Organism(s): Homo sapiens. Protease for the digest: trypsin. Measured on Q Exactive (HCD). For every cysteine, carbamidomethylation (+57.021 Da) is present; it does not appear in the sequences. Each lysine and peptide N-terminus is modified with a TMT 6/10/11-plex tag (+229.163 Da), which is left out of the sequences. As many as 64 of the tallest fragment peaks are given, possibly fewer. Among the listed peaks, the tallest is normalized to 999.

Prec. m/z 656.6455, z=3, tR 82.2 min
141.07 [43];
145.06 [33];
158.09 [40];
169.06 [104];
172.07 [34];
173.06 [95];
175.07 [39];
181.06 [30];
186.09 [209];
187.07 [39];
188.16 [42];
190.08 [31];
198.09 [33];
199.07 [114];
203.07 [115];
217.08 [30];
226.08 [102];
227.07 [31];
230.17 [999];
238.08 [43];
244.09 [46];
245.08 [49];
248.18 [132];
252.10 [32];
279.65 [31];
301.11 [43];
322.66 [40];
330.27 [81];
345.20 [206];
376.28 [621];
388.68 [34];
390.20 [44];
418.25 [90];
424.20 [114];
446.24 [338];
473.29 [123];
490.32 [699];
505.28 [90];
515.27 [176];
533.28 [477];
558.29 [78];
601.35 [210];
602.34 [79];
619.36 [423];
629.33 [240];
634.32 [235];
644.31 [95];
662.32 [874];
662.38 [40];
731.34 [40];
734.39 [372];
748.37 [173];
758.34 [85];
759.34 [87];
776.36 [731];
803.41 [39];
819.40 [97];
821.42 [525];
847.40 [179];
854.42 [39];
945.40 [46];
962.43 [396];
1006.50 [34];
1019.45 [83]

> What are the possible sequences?
DTSENADGQSDENK
Match probability: 0.99
Other candidates: n/a

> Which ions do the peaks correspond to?
145.06 is int. DG-CO | 158.09 is int. NA-CO | 173.06 is int. DG | 175.07 is int. SD-CO | 186.09 is int. NA | 187.07 is int. AD | 199.07 is int. SE-H2O | 203.07 is int. SD | 217.08 is int. SE | 226.08 is int. EN-H2O | 227.07 is int. DE-H2O | 230.17 is tag ion | 244.09 is int. EN | 245.08 is int. DE | 301.11 is int. NAD | 345.20 is b1 | 376.28 is y1 | 418.25 is a2 | 446.24 is b2 | 473.29 is y2-NH3 | 490.32 is y2 | 505.28 is a3 | 515.27 is b3-H2O | 533.28 is b3 | 601.35 is y3-H2O | 602.34 is y3-NH3 | 619.36 is y3 | 634.32 is a4 | 644.31 is b4-H2O | 662.32 is b4 | 734.39 is y4 | 748.37 is a5 | 758.34 is b5-H2O | 759.34 is b5-NH3 | 776.36 is b5 | 803.41 is y5-H2O | 819.40 is a6 | 821.42 is y5 | 847.40 is b6 | 945.40 is b7-NH3 | 962.43 is b7 | 1006.50 is y7 | 1019.45 is b8

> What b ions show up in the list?
b1, b2, b3, b4, b5, b6, b7 and b8.

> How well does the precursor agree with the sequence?
Compared with the calculated m/z (656.6447), the error amounts to +1.3 ppm.